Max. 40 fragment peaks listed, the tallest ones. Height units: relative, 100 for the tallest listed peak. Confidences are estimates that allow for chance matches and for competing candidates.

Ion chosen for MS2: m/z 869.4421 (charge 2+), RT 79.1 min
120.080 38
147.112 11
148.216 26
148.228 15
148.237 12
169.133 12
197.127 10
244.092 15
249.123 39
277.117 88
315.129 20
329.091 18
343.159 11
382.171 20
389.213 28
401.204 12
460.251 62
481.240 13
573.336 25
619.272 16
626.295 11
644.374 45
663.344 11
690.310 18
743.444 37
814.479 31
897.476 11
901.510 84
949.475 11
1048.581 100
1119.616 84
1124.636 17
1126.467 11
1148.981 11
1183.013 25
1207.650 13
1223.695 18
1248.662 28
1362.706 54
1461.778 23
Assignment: FEVNEAFSAVAIANQK [very high]
Elemental formula: C78H120N20O25
Theoretical neutral mass: 1736.8733 Da
Share of listed intensity explained: 75%
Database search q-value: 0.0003
Precursor neutral mass: 1736.870 Da
Residues whose order the peaks leave open: F1-E2, N14-Q15
Peak labels: [(147.11, "y1"), (389.21, "y3"), (460.25, "y4"), (573.34, "y5"), (644.37, "y6"), (743.44, "y7"), (814.48, "y8"), (901.51, "y9"), (1048.58, "y10"), (1119.62, "y11"), (1248.66, "y12"), (1362.71, "y13"), (1461.78, "y14"), (277.12, "b2"), (619.27, "b5"), (690.31, "b6"), (249.12, "a2"), (244.09, "internal NE"), (315.13, "internal NEA"), (343.16, "internal EVN"), (120.08, "imm. F")]

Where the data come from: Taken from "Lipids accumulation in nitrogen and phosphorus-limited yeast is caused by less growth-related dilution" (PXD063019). The study's record names Yarrowia lipolytica and Rhodotorula toruloides. Sample conditions: strain: IFO0880; material: cells; method: label-free data-dependent acquisition, Orbitrap Fusion Lumos. The digesting enzyme was trypsin. Dissociation method: HCD.